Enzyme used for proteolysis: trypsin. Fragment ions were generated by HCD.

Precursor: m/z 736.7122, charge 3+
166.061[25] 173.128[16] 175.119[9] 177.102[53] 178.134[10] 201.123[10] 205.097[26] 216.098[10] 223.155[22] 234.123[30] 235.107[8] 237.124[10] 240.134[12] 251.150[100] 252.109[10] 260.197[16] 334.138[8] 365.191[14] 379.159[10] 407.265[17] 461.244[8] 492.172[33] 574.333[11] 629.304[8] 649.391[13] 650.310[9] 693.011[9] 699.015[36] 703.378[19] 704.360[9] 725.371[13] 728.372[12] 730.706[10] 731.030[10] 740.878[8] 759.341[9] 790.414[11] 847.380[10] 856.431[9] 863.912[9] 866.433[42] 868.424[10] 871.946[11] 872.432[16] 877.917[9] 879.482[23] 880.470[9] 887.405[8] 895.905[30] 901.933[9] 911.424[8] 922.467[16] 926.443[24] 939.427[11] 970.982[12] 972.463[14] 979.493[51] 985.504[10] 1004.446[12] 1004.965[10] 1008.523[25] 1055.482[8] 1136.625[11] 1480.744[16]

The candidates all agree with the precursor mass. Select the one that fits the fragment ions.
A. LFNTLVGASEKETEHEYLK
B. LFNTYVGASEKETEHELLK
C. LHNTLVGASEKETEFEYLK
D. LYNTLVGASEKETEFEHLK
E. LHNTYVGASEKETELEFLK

Answer: E (LHNTYVGASEKETELEFLK). Matches among the b and y ions: 1 for A, 2 for B, 6 for C, 1 for D and 17 for E.

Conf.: 99%
Interpreted peaks:
NT internal: 216.098
a2: 223.155
b2: 251.150
HN internal: 252.109
y2: 260.197
b3: 365.191
NTY internal: 379.159
y3: 407.265
b5: 629.304
y5: 649.391
y18(3+): 699.015
b6: 728.372
prec-H2O(3+): 730.706
prec-NH3(3+): 731.030
y13(2+): 740.878
y14(2+): 790.414
b8: 856.431
y15(2+): 871.946
y7: 879.482
y16(2+): 922.467
b9-NH3: 926.443
y17-NH3(2+): 970.982
y17(2+): 979.493
y8: 1008.523
b10-NH3: 1055.482
y9: 1136.625
y13: 1480.744